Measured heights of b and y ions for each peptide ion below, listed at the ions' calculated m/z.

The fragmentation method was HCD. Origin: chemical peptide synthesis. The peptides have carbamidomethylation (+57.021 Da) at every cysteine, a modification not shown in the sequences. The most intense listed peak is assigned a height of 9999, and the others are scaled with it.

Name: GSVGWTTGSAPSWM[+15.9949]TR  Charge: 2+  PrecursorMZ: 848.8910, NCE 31
175.119(500) y1
244.129(200) b3
276.167(700) y2
301.151(1300) b4
423.202(900) y3
487.230(1200) b5
588.278(700) b6
609.281(700) y4
689.325(100) b7
696.313(600) y5
746.347(200) b8
793.366(9999) y6
833.379(200) b9
864.403(3401) y7
951.435(2600) y8
1001.469(100) b11
1008.457(6498) y9
1109.504(6699) y10
1210.552(7997) y11
1396.631(500) y12
1453.653(400) y13

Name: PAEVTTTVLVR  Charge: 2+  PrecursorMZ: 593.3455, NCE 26
169.097(8589) b2
175.119(1831) y1
274.187(704) y2
298.140(9999) b3
387.271(1127) y3
397.208(5773) b4
486.340(986) y4
498.256(1268) b5
587.388(1831) y5
599.304(282) b6
688.435(2254) y6
789.483(5213) y7
888.551(1690) y8
1017.594(1408) y9
1088.631(563) y10

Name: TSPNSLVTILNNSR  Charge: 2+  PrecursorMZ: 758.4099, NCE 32
175.119(400) y1
189.087(400) b2
262.151(300) y2
376.194(500) y3
400.183(100) b4
487.215(200) b5
490.237(1999) y4
600.299(300) b6
603.321(3999) y5
664.370(2600) y12++
699.367(400) b7
716.405(2500) y6
800.415(300) b8
817.453(9999) y7
916.521(7997) y8
1029.605(2199) y9
1116.637(2500) y10
1230.680(1200) y11
1327.733(800) y12

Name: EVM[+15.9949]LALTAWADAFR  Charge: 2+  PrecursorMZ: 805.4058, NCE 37
175.119(2641) y1
229.118(1510) b2
322.187(755) y2
376.154(4716) b3
393.224(7734) y3
489.238(944) b4
508.251(1321) y4
560.275(944) b5
579.289(2075) y5
765.368(4340) y6
836.405(5283) y7
937.453(9999) y8
1050.537(9809) y9
1121.574(6601) y10
1234.658(3020) y11

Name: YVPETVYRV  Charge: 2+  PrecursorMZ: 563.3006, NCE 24
263.139(900) b2
432.235(9999) y7++
637.367(500) y5
766.409(200) y6
863.462(2700) y7

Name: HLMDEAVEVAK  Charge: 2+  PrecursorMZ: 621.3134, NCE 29
147.113(1700) y1
218.150(2199) y2
251.150(7797) b2
317.218(1200) y3
382.191(500) b3
398.687(600) b7++
446.261(1100) y4
463.208(600) b8++
497.218(700) b4
512.742(100) b9++
545.329(400) y5
616.366(500) y6
626.260(600) b5
697.297(1800) b6
745.409(900) y7
796.366(1899) b7
860.436(1999) y8
925.408(4899) b8
991.477(9999) y9
1024.477(1600) b9
1095.514(1000) b10
1104.561(3501) y10

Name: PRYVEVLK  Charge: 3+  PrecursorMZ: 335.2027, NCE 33
147.113(7402) y1
209.116(700) b3++
254.161(9999) b2
258.650(300) b4++
260.197(3999) y2
323.171(600) b5++
359.265(900) y3
417.224(3601) b3
453.774(200) y7++
488.308(2900) y4
516.293(2400) b4
587.376(200) y5
645.336(4699) b5
744.404(400) b6

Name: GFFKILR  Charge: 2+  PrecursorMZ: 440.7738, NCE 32
175.119(2800) y1
205.097(1999) b2
265.195(700) y4++
288.203(1899) y2
338.729(3000) y5++
401.287(8798) y3
412.263(1200) y6++
529.382(9301) y4
676.450(9999) y5